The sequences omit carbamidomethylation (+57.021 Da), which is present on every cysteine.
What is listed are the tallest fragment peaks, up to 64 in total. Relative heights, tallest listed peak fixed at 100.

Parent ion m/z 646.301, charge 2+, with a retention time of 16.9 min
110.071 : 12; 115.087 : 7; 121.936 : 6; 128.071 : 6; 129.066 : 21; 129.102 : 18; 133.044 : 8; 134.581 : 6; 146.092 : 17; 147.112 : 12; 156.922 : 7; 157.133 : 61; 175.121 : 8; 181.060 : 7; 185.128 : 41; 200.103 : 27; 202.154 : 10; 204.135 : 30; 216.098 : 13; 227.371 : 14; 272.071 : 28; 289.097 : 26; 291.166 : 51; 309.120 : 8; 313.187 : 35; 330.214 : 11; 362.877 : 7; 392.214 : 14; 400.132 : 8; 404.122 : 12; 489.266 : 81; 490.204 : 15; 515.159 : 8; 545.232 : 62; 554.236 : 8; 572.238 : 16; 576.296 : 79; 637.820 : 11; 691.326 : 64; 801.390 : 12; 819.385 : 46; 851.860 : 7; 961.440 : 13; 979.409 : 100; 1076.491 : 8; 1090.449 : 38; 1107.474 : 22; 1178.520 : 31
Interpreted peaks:
y1 147.112
y2 204.135
y3 291.166
y4 392.214
y5 489.266
y6 576.296
y7 691.326
y8 819.385
y9 979.409
y10 1107.474
y10 2+ 554.236
y11 1178.520
b2 185.128
b3 313.187
y1-H2O 129.102
y10-NH3 1090.449
y10-H2O 2+ 545.232
a2 157.133
int AQ 200.103
int QC 289.097
int CQD 404.122
immonium C(cam) 133.044
Leading candidate: IAQCQDSPTSGK
Estimated confidence: 99%
Runners-up: none close
Modifications: only the fixed ones | Intensity explained: 75% | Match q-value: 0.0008 | Source protein: Mucolipin-1 (MCOLN1, Q9GZU1) | Protein positions: 541-552 | Observed mass: 1290.587 Da

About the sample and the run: The sample under study is from Homo sapiens. Digestion: trypsin. Run on Q Exactive HF.